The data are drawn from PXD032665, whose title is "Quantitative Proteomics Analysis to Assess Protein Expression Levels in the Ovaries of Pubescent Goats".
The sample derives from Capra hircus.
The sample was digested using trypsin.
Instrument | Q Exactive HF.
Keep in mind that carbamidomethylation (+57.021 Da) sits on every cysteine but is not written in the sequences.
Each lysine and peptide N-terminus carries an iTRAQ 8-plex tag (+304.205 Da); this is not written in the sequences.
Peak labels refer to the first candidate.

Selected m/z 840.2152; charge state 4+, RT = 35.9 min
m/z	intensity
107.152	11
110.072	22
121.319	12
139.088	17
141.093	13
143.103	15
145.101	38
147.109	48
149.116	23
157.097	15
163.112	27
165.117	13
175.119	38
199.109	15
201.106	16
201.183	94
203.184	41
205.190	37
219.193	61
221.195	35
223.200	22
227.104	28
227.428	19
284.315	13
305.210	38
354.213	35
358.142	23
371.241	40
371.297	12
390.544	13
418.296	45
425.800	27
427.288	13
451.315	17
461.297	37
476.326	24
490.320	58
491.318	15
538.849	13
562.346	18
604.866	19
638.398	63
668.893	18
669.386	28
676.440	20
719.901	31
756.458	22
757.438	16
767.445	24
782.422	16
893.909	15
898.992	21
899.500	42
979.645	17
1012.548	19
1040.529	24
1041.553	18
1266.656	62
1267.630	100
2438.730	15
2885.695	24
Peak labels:
y1 175.119
whole tag 305.210
y3-NH3 354.213
internal-EPM 358.142
y3 371.241
b1 418.296
b2^2+ 425.800
b3^2+ 490.320
b4^2+ 538.849
y6 638.398
b6^2+ 668.893
internal-PEPK 756.458
y7 767.445
b3 979.645
y10 1040.529
y12 1266.656
Best candidate: LKEPMEPEPKPEGSEEPAVPVR
Confidence: 0.99
Other possibilities: none close
Calculated mass: 3356.8418 Da | Error: -3.0 ppm | Share of listed intensity explained: 32% | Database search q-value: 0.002 | Observed mass: 3356.832 Da